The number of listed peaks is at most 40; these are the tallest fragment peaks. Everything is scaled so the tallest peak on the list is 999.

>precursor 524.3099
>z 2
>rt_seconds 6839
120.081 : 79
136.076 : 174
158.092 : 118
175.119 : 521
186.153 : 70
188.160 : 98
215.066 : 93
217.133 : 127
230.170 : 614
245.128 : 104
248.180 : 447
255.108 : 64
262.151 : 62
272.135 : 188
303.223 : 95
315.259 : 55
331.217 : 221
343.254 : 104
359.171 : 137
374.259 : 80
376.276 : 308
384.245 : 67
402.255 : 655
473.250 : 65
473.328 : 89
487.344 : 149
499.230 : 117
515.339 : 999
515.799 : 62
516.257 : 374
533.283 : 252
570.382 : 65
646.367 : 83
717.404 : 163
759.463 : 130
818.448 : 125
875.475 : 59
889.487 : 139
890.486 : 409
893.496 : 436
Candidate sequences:
1. [TMT6plex]-TALPFNR 99%
Mods: a TMT 6/10/11-plex tag on the N-terminus | Backbone bonds with an ion: 5 of 6 | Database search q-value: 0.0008 | From protein: LIM domain only protein 7 (LMO7, Q8WWI1) | Position in protein: 306-312 | Organism: Homo sapiens | Neutral mass: 1046.605 Da
Fragment assignments: 175.119 is y1, 533.283 is y4, 646.367 is y5, 717.404 is y6, 331.217 is b1, 402.255 is b2, 515.339 is b3, 759.463 is b5, 158.092 is y1-NH3, 272.135 is y2-NH3, 516.257 is y4-NH3, 384.245 is b2-H2O, 303.223 is a1, 374.259 is a2, 487.344 is a3, 515.799 is precursor-NH3++, 217.133 is int PF-CO, 245.128 is int PF, 359.171 is int PFN, 120.081 is F immonium, 230.170 is intact tag

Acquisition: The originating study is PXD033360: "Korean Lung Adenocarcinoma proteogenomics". Sample organism: Homo sapiens. The sample: material: lung tissue; clinical group: never-smoker lung adenocarcinoma without EGFR or ALK alteration; extract: tryptic peptides, high-pH reversed-phase fraction, global proteome; fraction: 10. The sample was digested using trypsin. Measured on Q Exactive (HCD).